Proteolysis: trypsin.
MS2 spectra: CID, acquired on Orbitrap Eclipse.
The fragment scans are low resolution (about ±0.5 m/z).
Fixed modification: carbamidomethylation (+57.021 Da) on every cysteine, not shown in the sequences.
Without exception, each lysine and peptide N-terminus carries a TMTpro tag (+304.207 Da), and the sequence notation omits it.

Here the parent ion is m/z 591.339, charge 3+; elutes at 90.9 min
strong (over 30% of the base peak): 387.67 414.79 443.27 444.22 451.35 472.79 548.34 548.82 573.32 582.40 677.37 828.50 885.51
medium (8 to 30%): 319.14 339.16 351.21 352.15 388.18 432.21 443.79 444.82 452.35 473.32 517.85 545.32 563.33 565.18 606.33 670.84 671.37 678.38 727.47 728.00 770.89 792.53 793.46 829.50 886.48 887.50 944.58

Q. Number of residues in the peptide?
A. Number of residues: 14.

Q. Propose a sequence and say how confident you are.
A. ATEAPIGPWLLSGR
Estimated confidence: 99%

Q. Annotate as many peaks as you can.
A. y_3 = 319.14, y_4 = 432.21, y_5 = 545.32, y_7 = 828.50, y_7^2 = 414.79, y_8 = 885.51, y_8^2 = 443.27, y_10^2 = 548.34, b_3 = 606.33, b_4 = 677.37, b_6 = 887.50, b_7 = 944.58, b_7^2 = 472.79, b_10^2 = 670.84, b_11^2 = 727.47, b_12^2 = 770.89, b_4 isotope = 678.38, y_7 isotope = 829.50, y_8 isotope = 886.48

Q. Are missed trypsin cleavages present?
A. No missed sites.

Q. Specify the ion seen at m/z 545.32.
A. The peak at m/z 545.32 belongs to y_5, i.e. the last 5 residues (LLSGR), charge 1+.